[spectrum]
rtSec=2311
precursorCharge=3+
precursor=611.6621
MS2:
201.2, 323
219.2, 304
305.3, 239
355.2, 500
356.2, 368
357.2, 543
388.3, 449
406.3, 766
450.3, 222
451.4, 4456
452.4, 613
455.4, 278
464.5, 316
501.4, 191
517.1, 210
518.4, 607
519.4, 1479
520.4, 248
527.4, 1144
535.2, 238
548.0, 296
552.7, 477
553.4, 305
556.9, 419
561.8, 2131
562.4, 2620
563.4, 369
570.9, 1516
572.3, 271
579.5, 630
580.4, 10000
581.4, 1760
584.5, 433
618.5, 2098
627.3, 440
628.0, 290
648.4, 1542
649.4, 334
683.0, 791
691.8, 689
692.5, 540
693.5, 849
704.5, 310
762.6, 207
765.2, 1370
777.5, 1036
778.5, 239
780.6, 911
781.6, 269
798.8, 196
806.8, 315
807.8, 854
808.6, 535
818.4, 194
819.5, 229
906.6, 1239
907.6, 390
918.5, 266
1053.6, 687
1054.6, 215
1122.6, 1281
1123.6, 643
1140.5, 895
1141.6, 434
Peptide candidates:
1. (+304.21)-TLEEEM(+15.99)SLEK(+304.21) [0.99]
PTMs: an iTRAQ 8-plex tag on the N-terminus, oxidation on M6 and an iTRAQ 8-plex tag on K10
Elemental formula: C64[13C]14H133N17[15N]2O28S
From protein: Synaptojanin-1 (Synj1, Q62910)
Residues: 976-985
Measured neutral mass: 1831.964 Da
Stretches of unproven order: none
Peak labels: 406.3 [b1], 451.4 [y1], 452.4 [y1 isotope], 464.5 [y5++], 501.4 [b2-H2O], 519.4 [b2], 520.4 [b2 isotope], 527.4 [b6++], 561.8 [b7-H2O++], 570.9 [b7++], 580.4 [y2], 581.4 [y2 isotope], 618.5 [b8-H2O++], 648.4 [b3], 649.4 [b3 isotope], 693.5 [y3], 762.6 [y4-H2O], 777.5 [b4], 778.5 [b4 isotope], 780.6 [y4], 781.6 [y4 isotope], 906.6 [b5], 907.6 [b5 isotope], 1053.6 [b6], 1054.6 [b6 isotope], 1122.6 [b7-H2O], 1123.6 [b7-H2O isotope], 1140.5 [b7], 1141.6 [b7 isotope]

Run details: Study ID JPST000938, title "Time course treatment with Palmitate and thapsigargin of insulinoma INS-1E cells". The biological material was derived from Rattus rattus. Recorded for this sample: material: INS-1E insulinoma cells; strain: INS-1E. The peptides come from proteins digested with trypsin. Measured on LTQ Orbitrap Velos (CID). Fragment masses are of low resolution, good to about 0.5 m/z.